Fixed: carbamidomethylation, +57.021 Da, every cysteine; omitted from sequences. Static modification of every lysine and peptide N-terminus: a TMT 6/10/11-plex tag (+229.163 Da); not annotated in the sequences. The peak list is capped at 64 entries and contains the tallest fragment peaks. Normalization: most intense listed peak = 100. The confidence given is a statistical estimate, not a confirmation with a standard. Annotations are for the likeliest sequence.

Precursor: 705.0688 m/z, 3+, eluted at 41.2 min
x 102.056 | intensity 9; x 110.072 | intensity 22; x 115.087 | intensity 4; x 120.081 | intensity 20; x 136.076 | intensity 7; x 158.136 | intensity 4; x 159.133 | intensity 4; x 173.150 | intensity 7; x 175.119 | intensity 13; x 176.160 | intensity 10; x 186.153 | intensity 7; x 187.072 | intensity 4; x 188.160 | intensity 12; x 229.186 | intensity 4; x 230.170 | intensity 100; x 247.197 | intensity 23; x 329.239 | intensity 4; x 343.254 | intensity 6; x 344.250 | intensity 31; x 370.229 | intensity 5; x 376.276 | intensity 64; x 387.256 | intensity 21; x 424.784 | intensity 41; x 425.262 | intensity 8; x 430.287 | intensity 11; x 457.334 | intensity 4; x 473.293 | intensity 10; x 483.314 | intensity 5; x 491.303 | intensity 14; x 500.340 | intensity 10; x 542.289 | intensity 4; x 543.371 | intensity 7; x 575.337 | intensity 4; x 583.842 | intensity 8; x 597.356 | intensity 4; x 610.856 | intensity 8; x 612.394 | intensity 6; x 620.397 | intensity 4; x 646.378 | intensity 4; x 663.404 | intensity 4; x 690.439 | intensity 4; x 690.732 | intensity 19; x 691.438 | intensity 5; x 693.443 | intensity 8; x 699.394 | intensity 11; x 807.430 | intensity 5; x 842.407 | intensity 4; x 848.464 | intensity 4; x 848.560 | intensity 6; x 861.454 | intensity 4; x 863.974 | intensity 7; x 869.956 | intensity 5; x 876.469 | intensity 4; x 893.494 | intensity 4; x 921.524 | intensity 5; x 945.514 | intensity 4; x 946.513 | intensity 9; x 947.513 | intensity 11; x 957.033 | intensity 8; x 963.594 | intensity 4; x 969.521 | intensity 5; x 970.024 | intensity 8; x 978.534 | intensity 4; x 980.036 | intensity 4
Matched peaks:
| m/z | ion |
|---|---|
| 376.276 | y1 |
| 491.303 | y2 |
| 848.560 | y3 |
| 424.784 | y3²⁺ |
| 963.594 | y4 |
| 575.337 | y5²⁺ |
| 610.856 | y6²⁺ |
| 807.430 | y9²⁺ |
| 863.974 | y10²⁺ |
| 387.256 | b1 |
| 500.340 | b2 |
| 663.404 | b3 |
| 893.494 | b5 |
| 473.293 | y2-H2O |
| 483.314 | b2-NH3 |
| 646.378 | b3-NH3 |
| 876.469 | b5-NH3 |
| 946.513 | b6-H2O |
| 947.513 | b6-NH3 |
| 699.394 | p-NH3³⁺ |
| 102.056 | imm(E) |
| 136.076 | imm(Y) |
| 230.170 | cleaved tag |
ID: R(cit)LYTEAWDKDK
Certainty: good
Alternatives: none close
Chemical formula: C88[13C]12H156N19[15N]3O27
Theoretical neutral mass: 2112.1824 Da
Precursor mass error: +1.0 ppm
Cleavages seen: 9 of 10
Measured neutral mass: 2112.185 Da

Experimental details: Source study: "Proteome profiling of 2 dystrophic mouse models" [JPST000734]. organism=Mus musculus. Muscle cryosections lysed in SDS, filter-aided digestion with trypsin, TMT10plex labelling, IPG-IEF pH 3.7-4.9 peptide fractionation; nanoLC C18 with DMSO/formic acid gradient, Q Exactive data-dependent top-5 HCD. The sample: strain: C57BL/6 background; material: tibialis anterior muscle; health: mixed: healthy and Duchenne muscular dystrophy models; time: 16 weeks of age; multiplexed genotypes: wild type, mdx, mdx52 (3 mice each); fraction: IEF fraction 59. Proteins were subjected to digestion with trypsin. MS2 spectra: HCD, acquired on Q Exactive.